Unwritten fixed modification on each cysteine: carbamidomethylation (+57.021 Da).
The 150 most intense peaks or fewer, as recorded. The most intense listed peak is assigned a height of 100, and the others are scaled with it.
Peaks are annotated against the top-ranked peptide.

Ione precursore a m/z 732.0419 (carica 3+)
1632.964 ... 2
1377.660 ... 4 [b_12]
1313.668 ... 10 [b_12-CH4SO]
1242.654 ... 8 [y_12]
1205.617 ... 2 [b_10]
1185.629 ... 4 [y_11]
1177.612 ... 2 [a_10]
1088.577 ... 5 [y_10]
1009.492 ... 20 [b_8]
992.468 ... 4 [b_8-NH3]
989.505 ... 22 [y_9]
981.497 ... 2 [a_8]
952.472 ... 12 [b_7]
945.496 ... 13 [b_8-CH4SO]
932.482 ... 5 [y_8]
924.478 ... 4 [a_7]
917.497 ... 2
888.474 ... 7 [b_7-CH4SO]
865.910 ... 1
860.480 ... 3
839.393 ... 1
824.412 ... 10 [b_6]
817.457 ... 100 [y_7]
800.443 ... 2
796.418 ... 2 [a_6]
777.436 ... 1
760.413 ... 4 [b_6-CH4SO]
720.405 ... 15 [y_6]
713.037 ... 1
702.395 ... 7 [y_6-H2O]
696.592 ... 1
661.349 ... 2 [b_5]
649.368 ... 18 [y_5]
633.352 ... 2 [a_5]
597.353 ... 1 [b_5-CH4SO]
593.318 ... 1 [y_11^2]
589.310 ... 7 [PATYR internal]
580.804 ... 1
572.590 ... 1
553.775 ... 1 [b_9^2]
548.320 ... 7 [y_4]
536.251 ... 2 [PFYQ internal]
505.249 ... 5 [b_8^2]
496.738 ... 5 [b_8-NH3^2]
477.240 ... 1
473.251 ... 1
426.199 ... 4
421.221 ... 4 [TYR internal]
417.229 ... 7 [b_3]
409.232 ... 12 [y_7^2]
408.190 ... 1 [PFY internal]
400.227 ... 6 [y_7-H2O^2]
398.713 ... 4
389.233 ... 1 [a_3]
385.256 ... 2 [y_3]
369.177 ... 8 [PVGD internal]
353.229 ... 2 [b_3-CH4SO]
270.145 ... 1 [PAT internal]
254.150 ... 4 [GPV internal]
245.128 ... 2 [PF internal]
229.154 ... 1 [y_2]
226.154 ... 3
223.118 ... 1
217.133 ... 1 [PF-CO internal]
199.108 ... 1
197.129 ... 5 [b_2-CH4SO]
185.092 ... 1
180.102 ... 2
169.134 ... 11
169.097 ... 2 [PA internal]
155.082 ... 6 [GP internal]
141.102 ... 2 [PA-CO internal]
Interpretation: IM[Oxidation]RPFYQGPVGDPATYRLP
ID confidence: 0.99
Modified residues: oxidation on M2 | Explained intensity: 89% | Bonds covered: 14 of 18 | Protein match: Matrix metalloproteinase-25 (Mmp25, Q3U435) | Location: 304-322 | Species: Mus musculus | Order not fixed by the main ion series: I1-R3, P4-F5, L18-P19

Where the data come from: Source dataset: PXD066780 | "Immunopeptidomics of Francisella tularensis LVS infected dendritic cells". Digestion enzyme: none used. The experiment used Q Exactive as its mass spectrometer.